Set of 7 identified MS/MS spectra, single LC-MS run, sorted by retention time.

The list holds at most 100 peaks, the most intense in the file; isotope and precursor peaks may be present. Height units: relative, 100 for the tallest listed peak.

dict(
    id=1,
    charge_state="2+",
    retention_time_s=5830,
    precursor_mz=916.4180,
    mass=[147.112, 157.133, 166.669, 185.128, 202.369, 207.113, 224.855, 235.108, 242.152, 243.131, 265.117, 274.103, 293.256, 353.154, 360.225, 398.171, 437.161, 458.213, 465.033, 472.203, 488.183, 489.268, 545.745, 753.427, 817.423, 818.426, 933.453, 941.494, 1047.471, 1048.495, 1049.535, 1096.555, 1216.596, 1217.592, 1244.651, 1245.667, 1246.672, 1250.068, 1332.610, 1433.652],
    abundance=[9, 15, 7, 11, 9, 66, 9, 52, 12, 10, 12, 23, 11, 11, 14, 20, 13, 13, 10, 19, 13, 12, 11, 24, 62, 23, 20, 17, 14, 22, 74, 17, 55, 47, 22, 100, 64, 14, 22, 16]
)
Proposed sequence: SFYTGDLDDPNM(+15.99)VAAAK selected as M+1 (confidence 90%)
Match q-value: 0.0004
From protein: Uncharacterized protein (Bd3000, Q6MIZ4)
Organism: Bdellovibrio bacteriovorus
Measured neutral mass: 1830.821 Da (M+1 peak)
Order taken from the database: S1-F2, G5-L7, P10-V13
Peak annotations: 147.11 y1 +K; 360.23 y4 +AAA; 817.42 y8; 1047.47 y10 +DD; 1332.61 y13 +GDL; 1433.65 y14 +T; 235.11 b2 +SF; 398.17 b3 +Y; 753.43 y8-64; 458.21 y9-17^2+; 207.11 a2; 274.10 int(TGD); 818.43 y8 isotope

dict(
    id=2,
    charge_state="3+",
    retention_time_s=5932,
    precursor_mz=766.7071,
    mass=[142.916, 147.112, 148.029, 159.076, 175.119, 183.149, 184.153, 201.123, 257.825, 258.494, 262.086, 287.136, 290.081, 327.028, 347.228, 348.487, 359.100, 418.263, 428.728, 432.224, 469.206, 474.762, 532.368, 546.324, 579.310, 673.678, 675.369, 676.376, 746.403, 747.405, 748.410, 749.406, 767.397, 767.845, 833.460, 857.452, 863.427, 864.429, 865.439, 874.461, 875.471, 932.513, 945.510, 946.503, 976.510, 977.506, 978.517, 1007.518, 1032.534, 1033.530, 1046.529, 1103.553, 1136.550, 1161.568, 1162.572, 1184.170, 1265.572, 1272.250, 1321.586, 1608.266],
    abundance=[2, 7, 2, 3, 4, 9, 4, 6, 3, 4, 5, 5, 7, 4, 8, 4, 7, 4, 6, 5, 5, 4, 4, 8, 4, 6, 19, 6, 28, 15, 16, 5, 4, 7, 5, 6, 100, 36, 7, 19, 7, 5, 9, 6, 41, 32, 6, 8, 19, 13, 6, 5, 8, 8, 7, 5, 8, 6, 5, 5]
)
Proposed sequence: TLRDYVDIC(+57.02)ESAQAEQASLK selected as M+1 (confidence 99%)
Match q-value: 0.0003
From protein: Uncharacterized protein (Bd2423, Q6MKH0)
Organism: Bdellovibrio bacteriovorus
Measured neutral mass: 2297.099 Da (M+1 peak)
Order taken from the database: T1-V6, S18-L19
Peak annotations: 147.11 y1 +K; 347.23 y3 +SL; 418.26 y4 +A; 546.32 y5 +Q; 675.37 y6 +E; 746.40 y7 +A; 874.46 y8 +Q; 945.51 y9 +A; 1032.53 y10 +S; 1161.57 y11 +E; 1321.59 y12 +C(+57.02); 748.41 b6; 863.43 b7 +D; 432.22 b7^2+; 976.51 b8 +I; 1136.55 b9 +C(+57.02); 1265.57 b10 +E; 201.12 y4-17^2+; 857.45 y8-17; 428.73 y8-18^2+; 159.08 int(SA); 262.09 int(C(+57.02)E-28); 287.14 int(SAQ); 290.08 int(C(+57.02)E); 676.38 y6 isotope; 747.41 y7 isotope; 864.43 b7 isotope; 865.44 b7 2nd isotope; 875.47 y8 isotope; 977.51 b8 isotope; 978.52 b8 2nd isotope; 1033.53 y10 isotope; 1162.57 y11 isotope

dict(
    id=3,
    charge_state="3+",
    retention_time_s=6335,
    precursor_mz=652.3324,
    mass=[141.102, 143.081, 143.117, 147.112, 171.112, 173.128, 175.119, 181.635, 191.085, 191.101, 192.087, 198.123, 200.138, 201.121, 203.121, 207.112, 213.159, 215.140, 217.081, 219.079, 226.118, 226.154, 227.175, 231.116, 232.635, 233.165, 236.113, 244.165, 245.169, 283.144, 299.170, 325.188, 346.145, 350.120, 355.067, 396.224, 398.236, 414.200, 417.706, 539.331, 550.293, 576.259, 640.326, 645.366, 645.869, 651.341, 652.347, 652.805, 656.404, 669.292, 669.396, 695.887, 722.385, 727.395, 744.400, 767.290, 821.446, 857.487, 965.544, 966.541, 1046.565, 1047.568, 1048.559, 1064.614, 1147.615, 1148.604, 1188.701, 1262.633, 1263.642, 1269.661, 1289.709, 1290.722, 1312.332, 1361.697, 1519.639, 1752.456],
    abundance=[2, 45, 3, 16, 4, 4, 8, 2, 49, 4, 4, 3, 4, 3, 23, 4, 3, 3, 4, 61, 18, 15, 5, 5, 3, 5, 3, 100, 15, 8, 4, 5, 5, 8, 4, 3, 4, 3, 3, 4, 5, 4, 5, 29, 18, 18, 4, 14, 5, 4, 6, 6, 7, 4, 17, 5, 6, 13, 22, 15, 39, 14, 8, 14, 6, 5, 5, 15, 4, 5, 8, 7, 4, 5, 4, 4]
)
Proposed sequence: SMMVDTPQVATHLLADPK selected as M+1 (confidence 99%)
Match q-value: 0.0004
From protein: Capsular polysaccharide synthesis enzyme Cap8M (capM, Q6MMD7)
Organism: Bdellovibrio bacteriovorus
Measured neutral mass: 1953.975 Da (M+1 peak)
Order taken from the database: S1-M2, V4-D5, P7-Q8, A10-H12, L13-D16
Peak annotations: 147.11 y1 +K; 244.17 y2 +P; 656.40 y6; 965.54 y9 +ATH; 1064.61 y10 +V; 1289.71 y12 +PQ; 645.37 y12^2+; 695.89 y13^2+ +T; 219.08 b2 +SM; 350.12 b3 +M; 226.15 y2-18; 744.40 y14-18^2+; 191.09 a2; 143.12 int(VA-28); 171.11 int(VA); 198.12 int(PQ-28); 203.12 int(MV-28); 217.08 int(DT); 226.12 int(PQ); 227.18 int(LL); 231.12 int(MV); 299.17 int(QVA); 325.19 int(PQV); 346.15 int(MVD); 396.22 int(PQVA); 192.09 a2 isotope; 245.17 y2 isotope; 645.87 y12^2+ isotope; 966.54 y9 isotope; 1290.72 y12 isotope

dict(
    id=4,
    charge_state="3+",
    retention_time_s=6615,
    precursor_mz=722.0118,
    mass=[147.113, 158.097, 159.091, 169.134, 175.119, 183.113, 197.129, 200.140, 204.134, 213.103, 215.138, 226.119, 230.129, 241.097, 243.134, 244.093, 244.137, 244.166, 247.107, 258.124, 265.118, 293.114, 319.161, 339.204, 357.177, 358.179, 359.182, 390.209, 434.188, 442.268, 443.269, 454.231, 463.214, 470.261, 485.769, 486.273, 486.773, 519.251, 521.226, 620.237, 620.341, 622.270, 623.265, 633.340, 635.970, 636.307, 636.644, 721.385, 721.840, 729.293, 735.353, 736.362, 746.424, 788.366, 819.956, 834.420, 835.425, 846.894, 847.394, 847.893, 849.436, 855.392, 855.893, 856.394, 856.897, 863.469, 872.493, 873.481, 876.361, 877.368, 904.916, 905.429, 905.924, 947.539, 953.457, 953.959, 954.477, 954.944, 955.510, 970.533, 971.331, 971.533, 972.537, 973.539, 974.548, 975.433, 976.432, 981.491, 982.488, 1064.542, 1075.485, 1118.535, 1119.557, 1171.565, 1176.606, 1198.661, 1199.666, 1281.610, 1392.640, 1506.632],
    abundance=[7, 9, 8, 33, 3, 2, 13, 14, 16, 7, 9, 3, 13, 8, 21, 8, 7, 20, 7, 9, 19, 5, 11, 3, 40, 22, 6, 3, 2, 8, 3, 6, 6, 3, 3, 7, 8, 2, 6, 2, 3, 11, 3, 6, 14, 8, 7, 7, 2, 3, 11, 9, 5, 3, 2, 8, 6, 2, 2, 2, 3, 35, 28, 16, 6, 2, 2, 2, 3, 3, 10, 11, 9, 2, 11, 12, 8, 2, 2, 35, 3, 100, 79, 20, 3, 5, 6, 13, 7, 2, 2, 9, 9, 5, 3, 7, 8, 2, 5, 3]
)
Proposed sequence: WAPVGGADQYHFVLTSDDGK selected as M+1 (confidence 99%)
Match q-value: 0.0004
From protein: Fibronectin type-III domain-containing protein (B9G79_13080, A0A1Z3NAC4)
Organism: Bdellovibrio bacteriovorus
Measured neutral mass: 2163.014 Da (M+1 peak)
Order taken from the database: W1-A2, P3-V4, G5-Q9, Y10-H11
Peak annotations: 147.11 y1 +K; 204.13 y2 +G; 319.16 y3 +D; 434.19 y4 +D; 521.23 y5 +S; 622.27 y6 +T; 735.35 y7 +L; 834.42 y8 +V; 981.49 y9 +F; 1281.61 y11 +YH; 855.39 y16^2+; 953.46 y18^2+ +PV; 635.97 y18^3+; 258.12 b2 +WA; 1392.64 y12-17; 230.13 a2; 244.09 int(GAD); 159.09 imm W; 636.31 y18^3+ isotope; 636.64 y18^3+ 2nd isotope; 736.36 y7 isotope; 835.43 y8 isotope; 855.89 y16^2+ isotope; 856.39 y16^2+ 2nd isotope; 856.90 y16^2+ 3rd isotope; 953.96 y18^2+ isotope; 982.49 y9 isotope

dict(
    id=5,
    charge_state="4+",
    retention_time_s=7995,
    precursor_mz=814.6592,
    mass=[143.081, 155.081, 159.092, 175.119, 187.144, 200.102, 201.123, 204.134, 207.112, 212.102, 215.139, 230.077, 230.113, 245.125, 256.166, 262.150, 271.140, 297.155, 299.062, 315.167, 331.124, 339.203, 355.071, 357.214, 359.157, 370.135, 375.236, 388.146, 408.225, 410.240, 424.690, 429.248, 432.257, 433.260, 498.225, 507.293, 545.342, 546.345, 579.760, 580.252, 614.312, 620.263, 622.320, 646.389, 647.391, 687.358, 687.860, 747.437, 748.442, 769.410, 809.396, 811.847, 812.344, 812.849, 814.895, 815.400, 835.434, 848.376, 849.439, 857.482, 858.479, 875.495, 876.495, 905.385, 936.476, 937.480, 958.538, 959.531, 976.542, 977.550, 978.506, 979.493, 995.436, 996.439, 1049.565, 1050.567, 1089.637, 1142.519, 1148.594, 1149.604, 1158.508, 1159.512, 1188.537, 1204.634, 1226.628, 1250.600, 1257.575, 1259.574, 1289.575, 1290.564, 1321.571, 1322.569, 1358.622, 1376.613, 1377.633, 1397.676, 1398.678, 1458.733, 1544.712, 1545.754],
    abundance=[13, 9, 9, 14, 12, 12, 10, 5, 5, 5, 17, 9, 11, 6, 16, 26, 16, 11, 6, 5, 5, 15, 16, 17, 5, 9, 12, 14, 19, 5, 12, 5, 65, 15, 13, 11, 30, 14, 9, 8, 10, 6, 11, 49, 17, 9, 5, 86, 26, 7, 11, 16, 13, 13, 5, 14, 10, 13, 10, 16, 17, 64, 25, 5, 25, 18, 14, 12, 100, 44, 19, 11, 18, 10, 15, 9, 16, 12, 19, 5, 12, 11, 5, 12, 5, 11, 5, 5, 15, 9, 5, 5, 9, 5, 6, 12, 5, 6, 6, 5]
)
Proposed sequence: AAITADAIAEHADFFSFGTNDLTQTTLGLSR selected as M+1 (confidence 98%)
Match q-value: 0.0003
From protein: Pyruvate, phosphate dikinase (B9G79_12955, A0A1Z3NAB0)
Organism: Bdellovibrio bacteriovorus
Measured neutral mass: 3254.608 Da (M+1 peak)
Order taken from the database: A5-A7, I8-D13, F15-D21
Peak annotations: 175.12 y1 +R; 262.15 y2 +S; 375.24 y3 +L; 432.26 y4 +G; 545.34 y5 +L; 646.39 y6 +T; 747.44 y7 +T; 875.50 y8 +Q; 976.54 y9 +T; 1089.64 y10 +L; 143.08 b2 +AA; 256.17 b3 +I; 357.21 b4 +T; 614.31 b7 +ADA; 1250.60 b13; 1397.68 b14 +F; 245.13 y2-17; 857.48 y8-18; 429.25 y8-18^2+; 958.54 y9-18; 339.20 b4-18; 410.24 b5-18; 187.14 int(IT-28); 201.12 int(LS); 212.10 int(TQ-18); 215.14 int(IT); 230.08 int(ND); 230.11 int(TQ); 331.12 int(TND); 359.16 int(TADA); 388.15 int(GTND); 433.26 y4 isotope; 546.35 y5 isotope; 647.39 y6 isotope; 748.44 y7 isotope; 858.48 y8-18 isotope; 876.50 y8 isotope; 977.55 y9 isotope; 1398.68 b14 isotope

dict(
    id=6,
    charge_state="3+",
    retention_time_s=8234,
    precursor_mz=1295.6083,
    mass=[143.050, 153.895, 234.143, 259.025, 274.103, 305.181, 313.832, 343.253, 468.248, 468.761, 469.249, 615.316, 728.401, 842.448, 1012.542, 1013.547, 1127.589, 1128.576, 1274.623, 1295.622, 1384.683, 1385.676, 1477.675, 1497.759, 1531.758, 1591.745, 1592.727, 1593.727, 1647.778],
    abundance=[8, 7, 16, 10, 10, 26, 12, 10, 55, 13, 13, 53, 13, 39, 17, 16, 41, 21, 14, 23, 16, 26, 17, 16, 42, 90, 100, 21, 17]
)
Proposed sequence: SADFSEAVQTVRDANPAFADLM(+15.99)FEQN(+0.98)GLNLFYASK selected as M+1 (confidence 90%)
From protein: Major outer membrane protein (Bd0427, Q6MQN4)
Organism: Bdellovibrio bacteriovorus
Measured neutral mass: 3883.803 Da (M+1 peak)
Order taken from the database: S1-D3, F4-A14, P16-M22, E24-Q25, G27-L28, S34-K35
Peak annotations: 234.14 y2 +SK; 305.18 y3 +A; 468.25 y4 +Y; 615.32 y5 +F; 728.40 y6 +L; 842.45 y7 +N; 1012.54 y9 +GL; 1127.59 y10 +N(+0.98); 1384.68 y12 +EQ; 1531.76 y13 +F; 274.10 b3 +SAD; 1477.68 b14; 1591.75 b15 +N; 1274.62 b12-17; 469.25 y4 isotope; 1013.55 y9 isotope; 1385.68 y12 isotope

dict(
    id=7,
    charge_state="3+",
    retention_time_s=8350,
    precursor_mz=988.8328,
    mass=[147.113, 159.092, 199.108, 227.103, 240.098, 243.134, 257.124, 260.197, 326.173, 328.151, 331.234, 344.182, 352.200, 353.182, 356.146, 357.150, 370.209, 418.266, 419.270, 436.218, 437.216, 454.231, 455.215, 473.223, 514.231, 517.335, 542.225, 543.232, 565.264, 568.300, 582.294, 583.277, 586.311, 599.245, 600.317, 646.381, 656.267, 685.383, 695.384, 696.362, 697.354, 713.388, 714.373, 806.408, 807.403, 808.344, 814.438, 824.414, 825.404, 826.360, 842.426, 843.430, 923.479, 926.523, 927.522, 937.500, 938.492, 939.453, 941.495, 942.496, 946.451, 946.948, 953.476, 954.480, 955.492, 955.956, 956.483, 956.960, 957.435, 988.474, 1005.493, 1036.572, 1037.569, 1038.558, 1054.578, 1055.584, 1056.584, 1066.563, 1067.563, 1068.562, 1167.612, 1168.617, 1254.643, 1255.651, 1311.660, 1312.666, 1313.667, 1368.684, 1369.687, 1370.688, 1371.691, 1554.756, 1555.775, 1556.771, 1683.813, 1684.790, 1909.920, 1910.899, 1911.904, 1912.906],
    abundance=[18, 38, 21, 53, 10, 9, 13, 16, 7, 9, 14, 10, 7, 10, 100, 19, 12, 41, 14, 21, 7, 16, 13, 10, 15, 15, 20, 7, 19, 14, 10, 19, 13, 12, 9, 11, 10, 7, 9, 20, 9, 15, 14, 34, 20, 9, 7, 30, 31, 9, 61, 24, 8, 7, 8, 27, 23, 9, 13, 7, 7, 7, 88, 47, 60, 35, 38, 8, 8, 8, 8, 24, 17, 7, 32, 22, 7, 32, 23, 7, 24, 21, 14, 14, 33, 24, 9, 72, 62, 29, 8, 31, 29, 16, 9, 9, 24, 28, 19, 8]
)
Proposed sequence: QQLTELEIVPEEWGGSTIFC(+57.02)EVSALK selected as M+1 (confidence 99%)
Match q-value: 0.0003
From protein: Translation initiation factor IF-2 (infB, Q6MMS6)
Organism: Bdellovibrio bacteriovorus
Measured neutral mass: 2963.477 Da (M+1 peak)
Order taken from the database: T4-L6, I8-V9, P10-E11
Peak annotations: 147.11 y1 +K; 260.20 y2 +L; 331.23 y3 +A; 418.27 y4 +S; 517.34 y5 +V; 646.38 y6 +E; 806.41 y7 +C(+57.02); 953.48 y8 +F; 1066.56 y9 +I; 1167.61 y10 +T; 1254.64 y11 +S; 1311.66 y12 +G; 1368.68 y13 +G; 1554.76 y14 +W; 1683.81 y15 +E; 1909.92 y17 +PE; 257.12 b2 +QQ; 370.21 b3 +L; 713.39 b6 +TEL; 842.43 b7 +E; 1054.58 b9 +IV; 946.45 y17-18^2+; 240.10 b2-17; 352.20 b3-18; 353.18 b3-17; 454.23 b4-17; 582.29 b5-18; 583.28 b5-17; 696.36 b6-17; 824.41 b7-18; 825.40 b7-17; 937.50 b8-18; 1036.57 b9-18; 199.11 int(PE-28); 227.10 int(PE); 243.13 int(EL); 326.17 int(VPE); 344.18 int(LTE); 356.15 int(PEE); 455.22 int(VPEE); 473.22 int(TELE); 542.23 int(PEEW); 599.25 int(PEEWG); 656.27 int(PEEWGG); 159.09 imm W; 357.15 int(PEE) isotope; 419.27 y4 isotope; 543.23 int(PEEW) isotope; 843.43 b7 isotope; 946.95 y17-18^2+ isotope; 954.48 y8 isotope; 1037.57 b9-18 isotope; 1055.58 b9 isotope; 1056.58 b9 2nd isotope; 1067.56 y9 isotope; 1068.56 y9 2nd isotope; 1168.62 y10 isotope; 1255.65 y11 isotope; 1312.67 y12 isotope; 1313.67 y12 2nd isotope; 1369.69 y13 isotope; 1370.69 y13 2nd isotope; 1371.69 y13 3rd isotope

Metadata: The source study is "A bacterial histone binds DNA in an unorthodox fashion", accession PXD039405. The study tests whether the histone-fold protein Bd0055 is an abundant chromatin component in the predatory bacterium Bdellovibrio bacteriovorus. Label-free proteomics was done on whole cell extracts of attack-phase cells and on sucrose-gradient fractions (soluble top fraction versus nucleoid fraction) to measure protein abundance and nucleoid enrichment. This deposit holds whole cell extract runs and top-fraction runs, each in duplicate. Sample details: organism: Bdellovibrio bacteriovorus; material: cells; extract: whole cell extract; method: Q Exactive, HCD, 120 min gradient. The protease used was trypsin. Fragment ions were generated by HCD.